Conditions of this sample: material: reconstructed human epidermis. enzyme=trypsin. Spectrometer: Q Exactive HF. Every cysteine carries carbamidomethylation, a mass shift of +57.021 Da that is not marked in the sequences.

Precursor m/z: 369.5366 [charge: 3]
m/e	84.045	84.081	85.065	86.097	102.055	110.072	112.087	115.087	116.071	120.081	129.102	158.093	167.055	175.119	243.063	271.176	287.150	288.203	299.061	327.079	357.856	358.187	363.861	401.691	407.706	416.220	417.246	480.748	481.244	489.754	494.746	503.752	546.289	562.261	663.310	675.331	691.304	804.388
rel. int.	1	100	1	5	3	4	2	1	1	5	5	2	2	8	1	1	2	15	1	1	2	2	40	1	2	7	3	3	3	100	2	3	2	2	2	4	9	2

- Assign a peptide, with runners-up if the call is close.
  KFREEELR (prob. 99%)

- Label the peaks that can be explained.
  175.12 y1, 288.20 y2, 417.25 y3, 546.29 y4, 675.33 y5, 416.22 y6^2, 489.75 y7^2, 158.09 y1-17, 271.18 y2-17, 407.71 y6-17^2, 480.75 y7-18^2, 481.24 y7-17^2, 401.69 b6-17^2, 363.86 precursor-17^3, 562.26 internal FREE, 84.05 Imm-E-18, 84.08 Imm-K-17, 86.10 Imm-L/I, 102.06 Imm-E, 112.09 Imm-R-17, 120.08 Imm-F